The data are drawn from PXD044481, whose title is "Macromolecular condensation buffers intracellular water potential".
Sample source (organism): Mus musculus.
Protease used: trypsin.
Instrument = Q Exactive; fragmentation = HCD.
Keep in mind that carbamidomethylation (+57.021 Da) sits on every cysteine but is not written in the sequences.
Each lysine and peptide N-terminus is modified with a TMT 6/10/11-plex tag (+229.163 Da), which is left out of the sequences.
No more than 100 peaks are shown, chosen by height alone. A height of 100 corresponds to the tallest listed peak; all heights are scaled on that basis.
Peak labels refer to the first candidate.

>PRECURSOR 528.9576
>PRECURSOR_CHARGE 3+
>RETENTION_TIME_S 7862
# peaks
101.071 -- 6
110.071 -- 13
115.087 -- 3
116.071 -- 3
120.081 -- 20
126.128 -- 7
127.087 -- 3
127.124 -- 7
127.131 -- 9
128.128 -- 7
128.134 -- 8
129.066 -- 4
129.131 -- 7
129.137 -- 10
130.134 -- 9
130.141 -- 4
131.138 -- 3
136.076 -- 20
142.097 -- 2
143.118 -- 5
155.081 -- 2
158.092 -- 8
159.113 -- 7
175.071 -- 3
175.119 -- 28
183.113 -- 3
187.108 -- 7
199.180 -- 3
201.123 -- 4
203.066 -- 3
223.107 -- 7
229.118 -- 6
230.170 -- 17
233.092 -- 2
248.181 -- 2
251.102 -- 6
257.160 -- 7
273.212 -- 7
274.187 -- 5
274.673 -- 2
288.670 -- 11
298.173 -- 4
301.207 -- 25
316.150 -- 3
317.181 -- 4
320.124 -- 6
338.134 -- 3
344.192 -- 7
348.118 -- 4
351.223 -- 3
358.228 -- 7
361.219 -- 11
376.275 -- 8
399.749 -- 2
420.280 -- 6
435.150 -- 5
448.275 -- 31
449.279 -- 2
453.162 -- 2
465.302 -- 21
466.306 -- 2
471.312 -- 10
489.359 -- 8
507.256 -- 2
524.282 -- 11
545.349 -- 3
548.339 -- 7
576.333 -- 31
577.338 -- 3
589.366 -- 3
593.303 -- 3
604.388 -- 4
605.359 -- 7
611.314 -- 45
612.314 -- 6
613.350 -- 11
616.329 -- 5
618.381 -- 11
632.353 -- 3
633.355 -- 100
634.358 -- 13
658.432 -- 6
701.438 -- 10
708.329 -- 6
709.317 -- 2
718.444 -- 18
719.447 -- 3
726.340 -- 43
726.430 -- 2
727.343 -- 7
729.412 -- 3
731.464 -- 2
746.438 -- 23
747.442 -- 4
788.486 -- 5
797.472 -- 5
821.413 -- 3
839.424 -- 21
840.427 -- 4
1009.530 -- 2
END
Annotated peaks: 175.12 [y1 +R], 274.19 [y2 +V], 361.22 [y3 +S], 524.28 [y4 +Y], 611.31 [y5 +S], 726.34 [y6 +D], 839.42 [y7 +L], 1009.53 [y9 +GL], 301.21 [b1 +A], 448.28 [b2 +F], 576.33 [b3 +Q], 633.36 [b4 +G], 746.44 [b5 +L], 158.09 [y1-NH3], 257.16 [y2-NH3], 344.19 [y3-NH3], 507.26 [y4-NH3], 593.30 [y5-H2O], 708.33 [y6-H2O], 709.32 [y6-NH3], 821.41 [y7-H2O], 616.33 [b4-NH3], 729.41 [b5-NH3], 273.21 [a1], 420.28 [a2], 548.34 [a3], 605.36 [a4], 718.44 [a5], 159.11 [internal SV-CO], 175.07 [internal DS-CO], 187.11 [internal SV], 201.12 [internal LD-CO], 203.07 [internal DS], 223.11 [internal SY-CO], 229.12 [internal LD], 233.09 [internal SY-H2O], 251.10 [internal SY], 316.15 [internal LDS], 320.12 [internal SYS-H2O], 338.13 [internal SYS], 453.16 [internal DSYS], 101.07 [imm(Q)], 120.08 [imm(F)], 136.08 [imm(Y)], 230.17 [tag ion], 126.13 [reporter], 127.12 [reporter], 127.13 [reporter], 128.13 [reporter], 128.13 [reporter], 129.13 [reporter], 129.14 [reporter], 130.13 [reporter], 130.14 [reporter], 131.14 [reporter], 449.28 [b2 isotope], 577.34 [b3 isotope], 612.31 [y5 isotope], 634.36 [b4 isotope], 719.45 [a5 isotope], 727.34 [y6 isotope], 747.44 [b5 isotope], 840.43 [y7 isotope]
First choice: AFQGLLDSYSVR
Confidence: 0.99
Intensity explained: 78%
Bond coverage: 11 of 11
Order taken from the database: none
Another precursor seems to contribute: QIFIGPPDIK (3+, m/z 529.33): 376.28 [y1], 471.31 [b2], 489.36 [y2], 604.39 [y3], 618.38 [b3], 701.44 [y4], 731.46 [b4], 788.49 [b5]